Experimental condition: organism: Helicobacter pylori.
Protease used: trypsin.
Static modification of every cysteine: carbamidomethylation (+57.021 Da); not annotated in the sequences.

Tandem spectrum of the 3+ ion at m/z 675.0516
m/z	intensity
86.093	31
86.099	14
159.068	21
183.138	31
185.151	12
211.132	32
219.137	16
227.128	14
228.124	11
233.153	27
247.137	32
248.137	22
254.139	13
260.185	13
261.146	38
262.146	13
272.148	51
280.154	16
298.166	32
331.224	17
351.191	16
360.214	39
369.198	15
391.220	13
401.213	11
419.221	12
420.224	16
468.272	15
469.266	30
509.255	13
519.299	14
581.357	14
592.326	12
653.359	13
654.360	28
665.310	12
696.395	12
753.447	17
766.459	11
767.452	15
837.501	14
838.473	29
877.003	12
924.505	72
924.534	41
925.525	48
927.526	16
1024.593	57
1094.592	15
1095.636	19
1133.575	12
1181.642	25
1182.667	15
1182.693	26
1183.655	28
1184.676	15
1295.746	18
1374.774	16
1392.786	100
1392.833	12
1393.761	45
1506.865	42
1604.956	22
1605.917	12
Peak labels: 1392.786 (y(14)) | 1024.593 (y(10)) | 925.525 (y(9)) | 924.534 (y(18)-NH3++) | 838.473 (y(8)) | 654.360 (y(6)) | 1604.956 (y(16)) | 1095.636 (y(11)) | 1295.746 (y(13)) | 753.447 (y(15)++) | 1374.774 (y(14)-H2O) | 767.452 (y(7)) | 1182.667 (y(12)) | 86.099 (imm(L/I)) | 401.213 (b(4)-H2O)
Proposed peptide: SALFVLPLSAVSALN[+0.9840]AHALK
Confidence: fairly confident
PTMs: deamidation on N15; Formula: C94H155N23O26; Precursor mass error: -9.1 ppm; Intensity explained: 30%; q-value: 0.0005; Protein match: GTPase Obg (obg, A0ABD6QY47); Species: Helicobacter pylori; Precursor neutral mass: 2022.133 Da; Residues whose order the peaks leave open: S1-F4, N15-K20